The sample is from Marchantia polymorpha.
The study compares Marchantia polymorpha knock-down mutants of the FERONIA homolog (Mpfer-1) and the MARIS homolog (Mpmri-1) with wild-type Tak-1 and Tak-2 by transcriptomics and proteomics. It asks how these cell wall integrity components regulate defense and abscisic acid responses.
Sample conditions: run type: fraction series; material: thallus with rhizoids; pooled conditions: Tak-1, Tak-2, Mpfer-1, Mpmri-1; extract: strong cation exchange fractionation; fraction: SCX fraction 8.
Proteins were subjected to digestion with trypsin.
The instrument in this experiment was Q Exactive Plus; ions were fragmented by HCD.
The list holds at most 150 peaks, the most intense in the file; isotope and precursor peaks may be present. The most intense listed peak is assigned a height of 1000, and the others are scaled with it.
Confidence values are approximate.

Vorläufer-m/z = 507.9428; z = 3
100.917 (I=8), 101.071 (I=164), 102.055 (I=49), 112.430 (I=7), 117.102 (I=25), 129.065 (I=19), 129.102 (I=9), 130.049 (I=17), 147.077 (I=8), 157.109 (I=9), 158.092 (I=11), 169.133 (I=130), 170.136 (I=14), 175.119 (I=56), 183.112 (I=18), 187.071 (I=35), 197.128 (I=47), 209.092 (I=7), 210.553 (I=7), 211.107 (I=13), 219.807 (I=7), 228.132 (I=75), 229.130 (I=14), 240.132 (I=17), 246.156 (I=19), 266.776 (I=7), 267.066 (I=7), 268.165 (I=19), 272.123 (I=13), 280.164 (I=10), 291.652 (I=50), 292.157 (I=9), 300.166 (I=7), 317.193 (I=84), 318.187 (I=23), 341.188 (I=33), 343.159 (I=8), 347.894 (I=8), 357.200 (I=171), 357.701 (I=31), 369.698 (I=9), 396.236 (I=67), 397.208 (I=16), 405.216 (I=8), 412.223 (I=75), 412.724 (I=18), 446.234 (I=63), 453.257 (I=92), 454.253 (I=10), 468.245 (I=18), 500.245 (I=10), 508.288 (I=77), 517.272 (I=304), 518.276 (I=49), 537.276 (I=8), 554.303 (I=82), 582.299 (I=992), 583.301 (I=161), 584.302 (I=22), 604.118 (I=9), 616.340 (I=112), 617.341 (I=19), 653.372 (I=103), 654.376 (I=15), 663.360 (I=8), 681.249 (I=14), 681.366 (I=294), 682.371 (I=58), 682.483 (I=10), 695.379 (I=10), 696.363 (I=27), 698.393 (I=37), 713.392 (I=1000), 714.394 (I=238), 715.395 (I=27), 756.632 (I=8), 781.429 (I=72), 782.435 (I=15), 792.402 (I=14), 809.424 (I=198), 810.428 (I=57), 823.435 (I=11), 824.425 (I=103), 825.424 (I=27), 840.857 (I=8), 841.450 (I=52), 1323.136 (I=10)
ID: RAPAGEVQPVAEAAR (confidence 99%)
Mods: none
Formula: C64H108N22O21
Calculated monoisotopic mass: 1520.8059 Da
Share of listed intensity explained: 94%
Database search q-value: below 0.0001
Source protein: Ribonuclease (AXG93_1027s1120, A0A176W327)
Protein positions: 220-234
Neutral mass: 1520.807 Da
Order not fixed by the main ion series: R1-A4
Assignments:
713.39 → y7
582.30 → b6
517.27 → y5
681.37 → b7
714.39 → y7 isotope
809.42 → b8
357.20 → y7 2+
101.07 → imm Q
583.30 → b6 isotope
169.13 → PV-CO internal
616.34 → y6
824.43 → y8-NH3
653.37 → a7
453.26 → b5
317.19 → y3
554.30 → a6
412.22 → y8-H2O 2+
228.13 → VQ internal
781.43 → a8
396.24 → b4
446.23 → y4
682.37 → b7 isotope
810.43 → b8 isotope
175.12 → y1
841.45 → y8
291.65 → b6 2+
102.06 → imm E
518.28 → y5 isotope
197.13 → PV internal
187.07 → GE internal
341.19 → b7 2+
357.70 → y7 2+ isotope
715.40 → y7 2nd isotope
825.42 → y8-NH3 isotope
696.36 → y7-NH3
584.30 → b6 2nd isotope
617.34 → y6 isotope
246.16 → y2
129.07 → AG internal
268.17 → PVA internal
412.72 → y8-H2O 2+ isotope
468.25 → PVAEA internal
240.13 → APA internal
397.21 → PVAE internal
782.44 → a8 isotope
654.38 → a7 isotope
792.40 → b8-NH3
170.14 → PV-CO internal isotope
229.13 → y2-NH3
272.12 → AEA internal
823.44 → y8-H2O
158.09 → y1-NH3
695.38 → y7-H2O
500.25 → y5-NH3
292.16 → b6 2+ isotope
157.11 → y1-H2O
663.36 → b7-H2O
343.16 → AEAA internal
405.22 → b8 2+
300.17 → y3-NH3